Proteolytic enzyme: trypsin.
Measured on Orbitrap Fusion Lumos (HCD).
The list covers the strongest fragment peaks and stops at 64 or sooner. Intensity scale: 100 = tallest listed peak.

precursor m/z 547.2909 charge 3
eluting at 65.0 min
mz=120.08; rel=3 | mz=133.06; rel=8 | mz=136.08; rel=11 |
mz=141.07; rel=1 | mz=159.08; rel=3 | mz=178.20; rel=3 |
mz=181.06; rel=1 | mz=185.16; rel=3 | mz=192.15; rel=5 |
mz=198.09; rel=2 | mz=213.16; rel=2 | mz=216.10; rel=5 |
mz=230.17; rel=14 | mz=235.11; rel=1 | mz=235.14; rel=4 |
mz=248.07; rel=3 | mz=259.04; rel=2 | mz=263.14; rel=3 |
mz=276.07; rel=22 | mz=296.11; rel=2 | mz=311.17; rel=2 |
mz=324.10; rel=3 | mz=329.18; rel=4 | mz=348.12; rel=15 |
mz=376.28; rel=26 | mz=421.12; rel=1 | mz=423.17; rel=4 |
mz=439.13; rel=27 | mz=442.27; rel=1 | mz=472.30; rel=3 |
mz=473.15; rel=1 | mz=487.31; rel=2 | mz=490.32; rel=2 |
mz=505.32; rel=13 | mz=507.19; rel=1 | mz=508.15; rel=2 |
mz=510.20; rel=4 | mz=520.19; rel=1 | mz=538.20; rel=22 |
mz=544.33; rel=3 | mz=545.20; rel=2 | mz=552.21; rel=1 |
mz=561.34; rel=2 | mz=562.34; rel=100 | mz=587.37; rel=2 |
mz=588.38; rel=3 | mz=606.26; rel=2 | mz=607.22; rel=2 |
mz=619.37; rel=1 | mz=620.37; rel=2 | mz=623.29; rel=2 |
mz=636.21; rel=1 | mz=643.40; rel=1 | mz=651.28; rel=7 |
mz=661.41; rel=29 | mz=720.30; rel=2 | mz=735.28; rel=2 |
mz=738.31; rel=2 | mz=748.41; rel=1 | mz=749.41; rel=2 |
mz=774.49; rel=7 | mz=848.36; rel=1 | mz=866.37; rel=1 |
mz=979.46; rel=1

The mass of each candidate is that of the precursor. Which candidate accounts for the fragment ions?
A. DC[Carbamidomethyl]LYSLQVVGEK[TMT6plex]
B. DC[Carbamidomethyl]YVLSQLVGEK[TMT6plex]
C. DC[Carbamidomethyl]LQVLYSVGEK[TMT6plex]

Result: B, DC[Carbamidomethyl]YVLSQLVGEK[TMT6plex].

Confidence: almost certain, 99%
Assigned peaks:
136.08: immonium Y
185.16: internal VL-CO
198.09: internal SQ-H2O
213.16: internal VL
216.10: internal SQ
230.17: intact tag
235.14: internal YV-CO
248.07: a2
263.14: internal YV
276.07: b2
296.11: internal C[Carbamidomethyl]Y-CO
311.17: internal LSQ-H2O
324.10: internal C[Carbamidomethyl]Y
329.18: internal LSQ
376.28: y1
421.12: b3-H2O
423.17: internal C[Carbamidomethyl]YV
439.13: b3
442.27: internal LSQL
487.31: y2-H2O
505.32: y2
510.20: a4
520.19: b4-H2O
538.20: b4
544.33: y3-H2O
562.34: y3
623.29: a5
643.40: y4-H2O
651.28: b5
661.41: y4
720.30: b6-H2O
738.31: b6
774.49: y5
848.36: b7-H2O
866.37: b7
979.46: b8